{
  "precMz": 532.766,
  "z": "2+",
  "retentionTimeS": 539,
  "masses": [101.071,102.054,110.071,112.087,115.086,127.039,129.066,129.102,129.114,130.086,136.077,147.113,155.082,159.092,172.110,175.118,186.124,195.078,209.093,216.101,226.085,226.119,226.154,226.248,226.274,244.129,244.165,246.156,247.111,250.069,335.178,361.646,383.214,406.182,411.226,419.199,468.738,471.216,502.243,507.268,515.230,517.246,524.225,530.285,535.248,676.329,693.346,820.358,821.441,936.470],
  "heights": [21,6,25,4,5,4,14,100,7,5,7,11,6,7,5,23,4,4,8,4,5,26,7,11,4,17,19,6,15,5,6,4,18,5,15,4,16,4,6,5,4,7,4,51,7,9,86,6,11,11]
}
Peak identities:
175.118	y1
246.156	y2
383.214	y3
530.285	y4
693.346	y5
821.441	y6
411.226	y6++
936.470	y7
468.738	y7++
129.066	b2
535.248	b5
676.329	y5-NH3
226.085	b3-H2O
517.246	b5-H2O
101.071	a2
216.101	a3
244.129	int. DK
110.071	immonium H
112.087	immonium R-NH3
129.114	immonium R
136.077	immonium Y
Peptide: GADKYFHAR 99%
Mods: none; Calculated monoisotopic mass: 1063.5199 Da; Intensity explained: 55%; Bond coverage: 7 of 8; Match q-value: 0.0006; Observed mass: 1063.517 Da; Order not shown by the fragments: G1-A2

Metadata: The protease here was trypsin. Instrument used: Orbitrap Exploris 480.